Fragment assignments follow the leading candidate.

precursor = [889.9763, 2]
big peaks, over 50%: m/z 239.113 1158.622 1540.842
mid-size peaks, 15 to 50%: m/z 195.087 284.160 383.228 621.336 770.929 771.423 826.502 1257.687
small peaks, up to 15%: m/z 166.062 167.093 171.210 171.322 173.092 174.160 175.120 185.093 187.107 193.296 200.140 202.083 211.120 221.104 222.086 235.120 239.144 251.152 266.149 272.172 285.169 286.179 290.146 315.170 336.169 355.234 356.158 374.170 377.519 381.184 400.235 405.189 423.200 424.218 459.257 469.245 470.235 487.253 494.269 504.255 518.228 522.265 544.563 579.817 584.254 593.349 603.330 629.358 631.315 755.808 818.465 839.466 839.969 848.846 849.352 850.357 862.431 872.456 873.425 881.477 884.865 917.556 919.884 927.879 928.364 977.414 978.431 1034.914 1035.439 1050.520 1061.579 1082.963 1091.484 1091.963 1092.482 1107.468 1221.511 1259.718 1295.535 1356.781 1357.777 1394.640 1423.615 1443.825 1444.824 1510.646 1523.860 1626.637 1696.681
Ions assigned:
175.120 y1
400.235 y3
818.465 y7
459.257 y8(2+)
1061.579 y10
1158.622 y11
579.817 y11(2+)
1257.687 y12
629.358 y12(2+)
1356.781 y13
1540.842 y15
770.929 y15(2+)
839.466 y16(2+)
239.113 b2
336.169 b3
423.200 b4
522.265 b5
621.336 b6
862.431 b9
285.169 y2-18
494.269 y9-17(2+)
221.104 b2-18
405.189 b4-18
504.255 b5-18
603.330 b6-18
211.120 a2
881.477 parent-17(2+)
185.093 int PS
187.107 int SV
235.120 int HP
266.149 int PSV-18
284.160 int PSV
286.179 int SVV
383.228 int PSVV
839.969 y16(2+) M+1
1357.777 y13 M+1
Sequence: THPSVVPGSVAFSLPQR
Chance of being right: 99%
Modifications: none
Calculated monoisotopic mass: 1777.9475 Da
Backbone bonds with an ion: 11 of 16
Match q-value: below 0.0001
Source protein: Vesicle-fusing ATPase (NSF, P18708)
Position in protein: 51-67
Protein's organism: Cricetulus griseus
Precursor neutral mass: 1777.938 Da
Probably co-isolated: TASNIIDVSAADSQGMEQHEYMDR/3 at m/z 890.05, with b2 173.092, y2 290.146, b4 374.170, b5 487.253, y4 584.254, y6 850.357, y14 1696.681

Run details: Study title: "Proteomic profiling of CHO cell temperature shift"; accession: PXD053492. Material from Cricetulus griseus was analysed. Conditions of this sample: strain: CHO-K1 (monoclonal antibody producing); material: cells; medium: SFM-II; treatment: temperature shift to 31 °C. Cleavage enzyme: trypsin. Acquisition: HCD on Orbitrap Eclipse.